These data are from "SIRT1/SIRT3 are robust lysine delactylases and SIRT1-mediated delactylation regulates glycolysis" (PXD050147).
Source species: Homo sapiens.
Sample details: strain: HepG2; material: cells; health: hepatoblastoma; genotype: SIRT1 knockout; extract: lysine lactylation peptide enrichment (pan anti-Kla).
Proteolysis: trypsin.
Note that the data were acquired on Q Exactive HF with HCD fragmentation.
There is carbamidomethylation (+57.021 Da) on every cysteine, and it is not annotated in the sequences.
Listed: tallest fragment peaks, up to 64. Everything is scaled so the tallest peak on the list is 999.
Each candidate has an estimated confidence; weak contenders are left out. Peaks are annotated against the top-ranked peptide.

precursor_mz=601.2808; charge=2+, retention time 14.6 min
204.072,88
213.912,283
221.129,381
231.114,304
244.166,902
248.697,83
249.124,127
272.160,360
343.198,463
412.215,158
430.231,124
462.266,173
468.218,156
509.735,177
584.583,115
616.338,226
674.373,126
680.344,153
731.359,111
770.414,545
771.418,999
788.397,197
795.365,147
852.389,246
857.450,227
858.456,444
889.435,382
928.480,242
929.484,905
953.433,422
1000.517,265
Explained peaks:
a2: 221.13
b2-H2O: 231.11
b2: 249.12
y3: 462.27
y8-H2O^2: 468.22
y5-CH4SO: 616.34
y5: 680.34
y6: 795.37
y7: 852.39
y8-CH4SO: 889.44
y8: 953.43
Top candidate: FTTGDAM(ox)SK(lac)R
Certainty: 90%
Formula: C49H80N14O19S; Mass error: +2.1 ppm; Explained intensity: 28%; Bonds covered: 5 of 9; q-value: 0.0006; Protein match: Coactosin-like protein (COTL1, Q14019); Residues the ladder does not order: F1-T2, A6-M7, S8-R10